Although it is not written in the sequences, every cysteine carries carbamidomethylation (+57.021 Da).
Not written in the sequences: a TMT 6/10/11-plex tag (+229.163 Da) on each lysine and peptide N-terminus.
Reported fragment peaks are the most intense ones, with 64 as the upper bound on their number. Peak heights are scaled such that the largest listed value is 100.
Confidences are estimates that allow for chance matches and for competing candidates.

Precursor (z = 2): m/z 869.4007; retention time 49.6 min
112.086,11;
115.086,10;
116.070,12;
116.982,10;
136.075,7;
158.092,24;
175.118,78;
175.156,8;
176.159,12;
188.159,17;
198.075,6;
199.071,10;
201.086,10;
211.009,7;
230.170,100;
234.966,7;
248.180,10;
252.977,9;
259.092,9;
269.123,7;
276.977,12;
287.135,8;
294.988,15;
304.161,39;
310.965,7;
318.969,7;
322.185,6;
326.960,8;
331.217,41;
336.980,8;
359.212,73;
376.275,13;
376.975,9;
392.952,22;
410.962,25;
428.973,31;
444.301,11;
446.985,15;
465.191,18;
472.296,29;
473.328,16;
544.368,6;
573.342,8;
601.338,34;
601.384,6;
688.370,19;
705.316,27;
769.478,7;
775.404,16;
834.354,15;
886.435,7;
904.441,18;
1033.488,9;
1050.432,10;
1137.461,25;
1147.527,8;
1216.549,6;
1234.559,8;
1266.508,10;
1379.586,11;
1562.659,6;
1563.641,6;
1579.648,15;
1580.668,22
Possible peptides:
  ELESSEEGGSAEER - 99%
Calculated monoisotopic mass: 1736.7904 Da | Mass error: -2.0 ppm | Protein match: Protein Njmu-R1 (C17orf75, Q9HAS0) | Position in protein: 15-28 | Observed mass: 1736.787 Da
Explained peaks: 175.118 y1 +R, 304.161 y2 +E, 705.316 y7, 834.354 y8 +E, 1050.432 y10 +SE, 1137.461 y11 +S, 1266.508 y12 +E, 1379.586 y13 +L, 359.212 b1 +E, 472.296 b2 +L, 601.338 b3 +E, 688.370 b4 +S, 775.404 b5 +S, 904.441 b6 +E, 1033.488 b7 +E, 1147.527 b9 +GG, 1234.559 b10 +S, 158.092 y1-NH3, 287.135 y2-NH3, 886.435 b6-H2O, 1216.549 b10-H2O, 331.217 a1, 444.301 a2, 573.342 a3, 201.086 AE internal, 259.092 EE internal, 112.086 immonium R-NH3, 230.170 cleaved tag

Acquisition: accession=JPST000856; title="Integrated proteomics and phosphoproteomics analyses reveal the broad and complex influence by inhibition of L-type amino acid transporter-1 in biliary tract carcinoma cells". Sample source (organism): Homo sapiens. Experimental condition: strain: KKU-100; material: biliary tract cancer cells; extract: whole proteome. The sample was digested using trypsin. Spectra from Q Exactive.